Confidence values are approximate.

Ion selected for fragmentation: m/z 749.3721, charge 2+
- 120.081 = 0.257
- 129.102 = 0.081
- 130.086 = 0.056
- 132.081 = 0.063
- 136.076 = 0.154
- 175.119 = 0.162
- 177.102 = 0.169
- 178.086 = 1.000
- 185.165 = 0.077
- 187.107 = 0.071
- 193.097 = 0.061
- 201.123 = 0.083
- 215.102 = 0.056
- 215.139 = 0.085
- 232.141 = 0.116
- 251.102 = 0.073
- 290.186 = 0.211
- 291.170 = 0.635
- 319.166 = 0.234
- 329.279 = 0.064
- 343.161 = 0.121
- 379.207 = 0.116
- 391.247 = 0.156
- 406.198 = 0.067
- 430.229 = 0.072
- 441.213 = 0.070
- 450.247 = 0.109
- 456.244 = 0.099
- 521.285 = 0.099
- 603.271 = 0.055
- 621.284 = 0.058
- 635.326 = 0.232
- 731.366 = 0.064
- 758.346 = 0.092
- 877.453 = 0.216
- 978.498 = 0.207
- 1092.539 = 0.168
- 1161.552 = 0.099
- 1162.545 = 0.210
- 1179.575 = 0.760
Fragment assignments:
y1	175.12
y2	232.14
y3	379.21
y4	450.25
y5	521.29
y6	635.33
y8	877.45
y9	978.50
y10	1092.54
y11	1179.58
b2	319.17
b3	406.20
b5	621.28
y8-H2O++	430.23
y11-H2O	1161.55
y11-NH3	1162.55
b5-H2O	603.27
a1	178.09
a2	291.17
int LS	201.12
imm(F)	120.08
imm(Y)	136.08
Putative peptide: [+42.0106]-YLSNTELNAAFGR
Confidence: 0.75
Other candidates: -

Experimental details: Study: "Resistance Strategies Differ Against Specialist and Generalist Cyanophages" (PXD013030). Conditions of this sample: organism: Synechococcus; treatment: cyanophage infection. Enzymatic digestion was performed using trypsin. Acquisition details: instrument Q Exactive, fragmentation HCD.